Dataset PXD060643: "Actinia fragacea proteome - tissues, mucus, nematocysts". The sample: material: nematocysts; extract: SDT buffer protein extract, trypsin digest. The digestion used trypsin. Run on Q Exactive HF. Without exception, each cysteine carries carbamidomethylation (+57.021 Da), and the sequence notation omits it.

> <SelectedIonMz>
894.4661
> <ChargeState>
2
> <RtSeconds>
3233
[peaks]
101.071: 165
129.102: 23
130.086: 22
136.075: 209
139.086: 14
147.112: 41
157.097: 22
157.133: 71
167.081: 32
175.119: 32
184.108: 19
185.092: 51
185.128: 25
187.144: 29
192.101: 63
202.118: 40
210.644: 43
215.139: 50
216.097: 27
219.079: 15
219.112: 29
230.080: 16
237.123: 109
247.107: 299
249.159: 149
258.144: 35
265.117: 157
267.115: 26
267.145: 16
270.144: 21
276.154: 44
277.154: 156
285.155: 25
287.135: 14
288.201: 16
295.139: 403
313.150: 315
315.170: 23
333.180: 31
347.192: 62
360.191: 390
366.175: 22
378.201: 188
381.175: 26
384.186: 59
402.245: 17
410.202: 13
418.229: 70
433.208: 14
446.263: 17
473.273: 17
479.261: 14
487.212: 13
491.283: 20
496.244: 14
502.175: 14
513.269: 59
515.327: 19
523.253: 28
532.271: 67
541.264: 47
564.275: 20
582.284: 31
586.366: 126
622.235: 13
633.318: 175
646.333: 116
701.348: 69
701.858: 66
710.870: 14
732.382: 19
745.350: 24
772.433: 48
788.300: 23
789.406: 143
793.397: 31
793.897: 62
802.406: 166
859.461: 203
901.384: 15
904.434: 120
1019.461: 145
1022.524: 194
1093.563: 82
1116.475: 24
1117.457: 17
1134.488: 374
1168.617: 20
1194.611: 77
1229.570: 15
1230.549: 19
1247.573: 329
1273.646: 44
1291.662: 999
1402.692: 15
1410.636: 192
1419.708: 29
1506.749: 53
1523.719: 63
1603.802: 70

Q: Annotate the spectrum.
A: 175.12 y(1) | 288.20 y(2) | 402.25 y(3) | 515.33 y(4) | 586.37 y(5) | 772.43 y(7) | 859.46 y(8) | 1022.52 y(9) | 1093.56 y(10) | 1194.61 y(11) | 1291.66 y(12) | 646.33 y(12)(2+) | 1419.71 y(13) | 1506.75 y(14) | 1603.80 y(15) | 802.41 y(15)(2+) | 185.13 b(2) | 1273.65 y(12)-18 | 1402.69 y(13)-17 | 793.40 y(15)-18(2+) | 793.90 y(15)-17(2+) | 479.26 b(5)-18 | 157.13 a(2) | 270.14 int. PTA | 295.14 int. PSQ-18 | 313.15 int. PSQ | 410.20 int. PSQP | 433.21 int. PTAY | 582.28 int. PSQPTA | 101.07 imm(Q) | 136.08 imm(Y)

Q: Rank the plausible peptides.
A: AIPSQPTAYSADALNIR (confidence 0.99)
Apparently also in the isolation window: YTLYLDDDGVTNAAEK (2+), giving 147.11 y(1) | 265.12 b(2) | 276.15 y(2) | 347.19 y(3) | 378.20 b(3) | 418.23 y(4) | 532.27 y(5) | 541.26 b(4) | 633.32 y(6) | 732.38 y(7) | 789.41 y(8) | 904.43 y(9) | 1019.46 y(10) | 1134.49 y(11) | 1247.57 y(12) | 1410.64 y(13) | 1523.72 y(14)